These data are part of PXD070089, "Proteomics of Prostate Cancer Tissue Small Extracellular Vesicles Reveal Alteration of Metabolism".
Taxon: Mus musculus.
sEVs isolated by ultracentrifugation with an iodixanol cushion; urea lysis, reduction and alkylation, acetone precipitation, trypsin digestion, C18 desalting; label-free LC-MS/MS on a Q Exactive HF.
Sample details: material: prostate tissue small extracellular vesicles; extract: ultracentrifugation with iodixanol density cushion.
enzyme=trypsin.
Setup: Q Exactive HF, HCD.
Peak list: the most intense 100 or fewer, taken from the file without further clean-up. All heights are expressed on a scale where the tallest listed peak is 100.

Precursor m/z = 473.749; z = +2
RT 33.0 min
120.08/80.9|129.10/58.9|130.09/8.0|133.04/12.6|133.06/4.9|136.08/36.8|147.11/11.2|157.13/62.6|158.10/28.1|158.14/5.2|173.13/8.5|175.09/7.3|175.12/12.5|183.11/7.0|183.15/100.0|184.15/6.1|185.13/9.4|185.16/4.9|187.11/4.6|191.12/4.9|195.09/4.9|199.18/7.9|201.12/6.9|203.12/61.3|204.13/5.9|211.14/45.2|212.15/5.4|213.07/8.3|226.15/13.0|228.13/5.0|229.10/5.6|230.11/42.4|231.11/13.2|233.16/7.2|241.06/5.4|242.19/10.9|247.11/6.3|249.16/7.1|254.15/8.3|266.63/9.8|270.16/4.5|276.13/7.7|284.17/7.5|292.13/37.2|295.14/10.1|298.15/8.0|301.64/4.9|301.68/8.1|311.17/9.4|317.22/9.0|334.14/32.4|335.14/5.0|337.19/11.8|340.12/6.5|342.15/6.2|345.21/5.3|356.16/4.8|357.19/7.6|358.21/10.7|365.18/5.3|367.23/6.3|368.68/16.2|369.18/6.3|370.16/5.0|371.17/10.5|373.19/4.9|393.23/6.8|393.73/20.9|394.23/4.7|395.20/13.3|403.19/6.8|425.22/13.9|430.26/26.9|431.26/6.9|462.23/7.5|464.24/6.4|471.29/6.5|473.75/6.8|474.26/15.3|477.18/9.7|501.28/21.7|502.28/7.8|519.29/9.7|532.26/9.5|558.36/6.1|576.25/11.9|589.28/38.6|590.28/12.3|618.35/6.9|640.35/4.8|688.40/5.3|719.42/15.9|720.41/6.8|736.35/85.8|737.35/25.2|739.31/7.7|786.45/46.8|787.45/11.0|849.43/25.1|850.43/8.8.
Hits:
#1 PLFGHYGR (confidence 0.99)
Formula: C45H63N13O10
Monoisotopic mass: 945.4821 Da
Bond coverage: 6 of 7
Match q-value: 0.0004
Precursor neutral mass: 945.483 Da
Peptide ends: one end was not made by the enzyme
Peak labels: a2 at 183.15, y6 at 736.35, imm F at 120.08, b2 at 211.14, y5 at 589.28, imm Y at 136.08, y6 M+1 at 737.35, y7 at 849.43, y6^2+ at 368.68, y7^2+ at 425.22, y3 at 395.20, y1 at 175.12, b3 at 358.21, y5^2+ at 295.14, y4^2+ at 266.63, y4 at 532.26, y7 M+1 at 850.43, precursor^2+ at 473.75, y6^2+ M+1 at 369.18, int FGH at 342.15, a2 M+1 at 184.15, b2 M+1 at 212.15